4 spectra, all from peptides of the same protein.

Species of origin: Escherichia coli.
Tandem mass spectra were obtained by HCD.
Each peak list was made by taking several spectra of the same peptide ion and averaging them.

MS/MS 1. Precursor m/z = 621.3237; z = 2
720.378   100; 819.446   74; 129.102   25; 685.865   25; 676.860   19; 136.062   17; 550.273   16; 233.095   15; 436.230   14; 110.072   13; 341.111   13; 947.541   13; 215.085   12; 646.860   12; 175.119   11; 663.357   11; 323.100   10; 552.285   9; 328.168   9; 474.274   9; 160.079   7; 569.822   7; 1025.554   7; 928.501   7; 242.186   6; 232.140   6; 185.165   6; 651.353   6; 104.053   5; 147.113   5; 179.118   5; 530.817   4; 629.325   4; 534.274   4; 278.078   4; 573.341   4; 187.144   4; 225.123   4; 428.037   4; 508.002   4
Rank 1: T(ph)IKVGINGFGR
Confidence in the match: 0.99
Labelled peaks:
720.378   100 <y7>; 819.446   74 <y8>; 129.102   25 <unknown>; 685.865   25 <unknown>; 676.860   19 <unknown>; 136.062   17 <unknown>; 550.273   16 <y5>; 233.095   15 <unknown>; 436.230   14 <y4>; 110.072   13 <unknown>; 341.111   13 <unknown>; 947.541   13 <y9>; 215.085   12 <unknown>; 646.860   12 <unknown>; 175.119   11 <y1>; 663.357   11 <y6>; 323.100   10 <unknown>; 552.285   9 <unknown>; 328.168   9 <unknown>; 474.274   9 <y9^2+>; 160.079   7 <unknown>; 569.822   7 <unknown>; 1025.554   7 <unknown>; 928.501   7 <unknown>; 242.186   6 <internal IK>; 232.140   6 <y2>; 185.165   6 <unknown>; 651.353   6 <unknown>; 104.053   5 <unknown>; 147.113   5 <unknown>; 179.118   5 <unknown>; 530.817   4 <y10^2+>; 629.325   4 <unknown>; 534.274   4 <unknown>; 278.078   4 <unknown>; 573.341   4 <unknown>; 187.144   4 <unknown>; 225.123   4 <unknown>; 428.037   4 <unknown>; 508.002   4 <unknown>

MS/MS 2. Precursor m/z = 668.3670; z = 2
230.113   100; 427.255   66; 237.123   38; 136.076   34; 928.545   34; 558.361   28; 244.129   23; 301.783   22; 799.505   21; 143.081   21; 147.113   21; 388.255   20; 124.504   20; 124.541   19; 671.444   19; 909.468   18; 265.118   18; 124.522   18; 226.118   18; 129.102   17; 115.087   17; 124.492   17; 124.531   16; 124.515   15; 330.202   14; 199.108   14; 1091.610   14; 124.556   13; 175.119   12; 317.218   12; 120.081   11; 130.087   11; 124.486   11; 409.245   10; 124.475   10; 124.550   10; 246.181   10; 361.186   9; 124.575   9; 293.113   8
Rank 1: AATYEQIK(carb)AAVK
Confidence in the match: 0.99
Labelled peaks:
230.113   100 <unknown>; 427.255   66 <unknown>; 237.123   38 <unknown>; 136.076   34 <Y immonium>; 928.545   34 <unknown>; 558.361   28 <unknown>; 244.129   23 <b3>; 301.783   22 <unknown>; 799.505   21 <unknown>; 143.081   21 <b2>; 147.113   21 <y1>; 388.255   20 <y4>; 124.504   20 <unknown>; 124.541   19 <unknown>; 671.444   19 <unknown>; 909.468   18 <unknown>; 265.118   18 <unknown>; 124.522   18 <unknown>; 226.118   18 <b3-H2O>; 129.102   17 <y1-H2O>; 115.087   17 <a2>; 124.492   17 <unknown>; 124.531   16 <unknown>; 124.515   15 <unknown>; 330.202   14 <unknown>; 199.108   14 <unknown>; 1091.610   14 <unknown>; 124.556   13 <unknown>; 175.119   12 <unknown>; 317.218   12 <y3>; 120.081   11 <unknown>; 130.087   11 <y1-NH3>; 124.486   11 <unknown>; 409.245   10 <unknown>; 124.475   10 <unknown>; 124.550   10 <unknown>; 246.181   10 <y2>; 361.186   9 <unknown>; 124.575   9 <unknown>; 293.113   8 <unknown>

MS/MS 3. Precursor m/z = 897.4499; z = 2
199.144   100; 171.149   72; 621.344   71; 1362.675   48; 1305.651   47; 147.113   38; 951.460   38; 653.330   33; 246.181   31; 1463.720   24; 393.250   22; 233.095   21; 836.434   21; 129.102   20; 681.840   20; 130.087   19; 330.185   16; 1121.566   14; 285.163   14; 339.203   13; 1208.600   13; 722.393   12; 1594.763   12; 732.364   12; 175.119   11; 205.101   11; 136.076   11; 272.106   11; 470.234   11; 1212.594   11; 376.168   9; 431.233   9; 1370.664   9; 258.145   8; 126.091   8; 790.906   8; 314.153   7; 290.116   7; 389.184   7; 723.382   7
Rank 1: VVMTGPSK(carb)DNTPMFVK
Confidence in the match: 0.99
Labelled peaks:
199.144   100 <b2>; 171.149   72 <a2>; 621.344   71 <y5>; 1362.675   48 <unknown>; 1305.651   47 <unknown>; 147.113   38 <y1>; 951.460   38 <y8>; 653.330   33 <unknown>; 246.181   31 <y2>; 1463.720   24 <unknown>; 393.250   22 <y3>; 233.095   21 <internal MT>; 836.434   21 <y7>; 129.102   20 <y1-H2O>; 681.840   20 <unknown>; 130.087   19 <y1-NH3>; 330.185   16 <b3>; 1121.566   14 <unknown>; 285.163   14 <unknown>; 339.203   13 <unknown>; 1208.600   13 <unknown>; 722.393   12 <y6>; 1594.763   12 <unknown>; 732.364   12 <unknown>; 175.119   11 <unknown>; 205.101   11 <internal MT-CO>; 136.076   11 <unknown>; 272.106   11 <internal MTG-H2O>; 470.234   11 <unknown>; 1212.594   11 <unknown>; 376.168   9 <internal PMF>; 431.233   9 <b4>; 1370.664   9 <unknown>; 258.145   8 <unknown>; 126.091   8 <unknown>; 790.906   8 <unknown>; 314.153   7 <unknown>; 290.116   7 <internal MTG>; 389.184   7 <internal VMTG>; 723.382   7 <unknown>

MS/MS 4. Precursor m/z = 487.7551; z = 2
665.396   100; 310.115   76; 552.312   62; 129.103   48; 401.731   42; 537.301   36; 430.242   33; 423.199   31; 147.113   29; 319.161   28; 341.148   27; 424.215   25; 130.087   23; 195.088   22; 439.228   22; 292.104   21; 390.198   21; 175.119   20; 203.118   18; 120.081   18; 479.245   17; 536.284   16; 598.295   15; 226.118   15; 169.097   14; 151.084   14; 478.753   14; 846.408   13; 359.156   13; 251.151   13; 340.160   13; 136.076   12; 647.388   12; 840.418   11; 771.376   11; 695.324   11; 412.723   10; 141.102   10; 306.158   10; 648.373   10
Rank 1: DGHLIVNGK, carrying a sodium ion in place of a proton (+21.982 Da) at an undetermined site
Confidence in the match: 0.99
Labelled peaks:
665.396   100 <y6>; 310.115   76 <b3>; 552.312   62 <y5>; 129.103   48 <unknown>; 401.731   42 <y7^2+>; 537.301   36 <unknown>; 430.242   33 <y8^2+>; 423.199   31 <b4>; 147.113   29 <unknown>; 319.161   28 <unknown>; 341.148   27 <unknown>; 424.215   25 <unknown>; 130.087   23 <unknown>; 195.088   22 <internal GH>; 439.228   22 <y4>; 292.104   21 <b3-H2O>; 390.198   21 <unknown>; 175.119   20 <unknown>; 203.118   18 <unknown>; 120.081   18 <unknown>; 479.245   17 <precursor-NH3^2+>; 536.284   16 <b5>; 598.295   15 <unknown>; 226.118   15 <y2>; 169.097   14 <y1>; 151.084   14 <y1-H2O>; 478.753   14 <precursor-H2O^2+>; 846.408   13 <unknown>; 359.156   13 <unknown>; 251.151   13 <internal HL>; 340.160   13 <y3>; 136.076   12 <unknown>; 647.388   12 <unknown>; 840.418   11 <unknown>; 771.376   11 <unknown>; 695.324   11 <unknown>; 412.723   10 <unknown>; 141.102   10 <unknown>; 306.158   10 <unknown>; 648.373   10 <y6-NH3>

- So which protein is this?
  Glyceraldehyde-3-phosphate dehydrogenase A (gapA, P0A9B2).

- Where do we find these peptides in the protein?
  TIKVGINGFGR (2-12), DGHLIVNGK (62-70), VVMTGPSKDNTPMFVK (117-132), AATYEQIKAAVK (250-261).

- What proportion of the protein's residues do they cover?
  Coverage: 48 of 331 residues, 15%.